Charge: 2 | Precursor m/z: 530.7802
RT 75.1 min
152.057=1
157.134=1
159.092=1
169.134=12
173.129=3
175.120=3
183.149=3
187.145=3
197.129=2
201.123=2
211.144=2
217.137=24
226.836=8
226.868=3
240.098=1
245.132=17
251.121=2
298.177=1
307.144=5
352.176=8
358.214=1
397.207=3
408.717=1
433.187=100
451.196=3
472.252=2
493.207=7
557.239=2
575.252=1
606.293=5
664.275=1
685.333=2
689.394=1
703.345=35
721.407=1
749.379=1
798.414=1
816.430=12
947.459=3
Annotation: y6 = 703.35; a2 = 217.14; b2 = 245.13; y7 = 816.43; y6++ = 352.18; y4 = 493.21; y2 = 307.14; y5 = 606.29; y8 = 947.46; int LP-CO = 183.15; int PLGE = 397.21; int LP = 211.14; y6-H2O = 685.33; int PLGEC[Carbamidomethyl] = 557.24; y7++ = 408.72; b3 = 358.21; y7-H2O = 798.41
Candidates: {"IMLPLGEC[Carbamidomethyl]K": "almost certain"}
Monoisotopic mass: 1059.5457 Da
Intensity explained: 46%
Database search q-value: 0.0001
Source protein: Ribosomal RNA large subunit methyltransferase K/L (rlmL, Q8XDB2)
Measured neutral mass: 1059.546 Da

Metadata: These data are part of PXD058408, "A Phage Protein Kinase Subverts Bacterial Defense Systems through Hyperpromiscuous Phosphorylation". Sample from Escherichia coli. Recorded for this sample: material: cells. Digest: trypsin. The experiment used HCD for fragmentation.